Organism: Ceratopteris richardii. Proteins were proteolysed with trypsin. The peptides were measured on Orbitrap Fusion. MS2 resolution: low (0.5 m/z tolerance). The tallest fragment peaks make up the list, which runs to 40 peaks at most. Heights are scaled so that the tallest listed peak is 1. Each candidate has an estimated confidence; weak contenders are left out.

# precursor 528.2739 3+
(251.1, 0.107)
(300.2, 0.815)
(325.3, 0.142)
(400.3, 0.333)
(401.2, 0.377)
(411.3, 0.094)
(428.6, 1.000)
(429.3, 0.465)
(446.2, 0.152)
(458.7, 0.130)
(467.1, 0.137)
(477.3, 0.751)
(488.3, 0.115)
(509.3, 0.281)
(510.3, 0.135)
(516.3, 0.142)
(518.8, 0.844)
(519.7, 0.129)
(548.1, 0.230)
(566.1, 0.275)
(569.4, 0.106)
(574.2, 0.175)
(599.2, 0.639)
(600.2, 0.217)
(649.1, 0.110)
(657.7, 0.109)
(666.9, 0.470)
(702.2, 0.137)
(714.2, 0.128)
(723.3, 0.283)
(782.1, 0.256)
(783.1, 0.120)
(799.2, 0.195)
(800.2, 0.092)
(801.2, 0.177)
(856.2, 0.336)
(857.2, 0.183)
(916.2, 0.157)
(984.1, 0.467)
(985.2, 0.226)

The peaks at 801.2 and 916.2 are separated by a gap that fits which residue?
Between the peaks lies a gap of 115.0, matching aspartate (D), for which the residue mass is 115.0.

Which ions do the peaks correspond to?
599.2 y5; 714.2 y6 +D; 801.2 y7 +S; 401.2 y7++; 916.2 y8 +D; 458.7 y8++; 509.3 y9++ +T; 666.9 y12++ +ESV; 723.3 y13++ +L; 467.1 b4; 566.1 b5 +V; 782.1 b7 +TD; 984.1 b9 +SD; 657.7 y12-H2O++; 548.1 b5-H2O; 649.1 b6-H2O; 300.2 y5++ or y8-H2O+++; 600.2 y5 13C; 783.1 b7 13C; 985.2 b9 13C

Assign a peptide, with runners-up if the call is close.
HLESVTDSDPNLKK
Est. probability: 0.99
Other possibilities: none found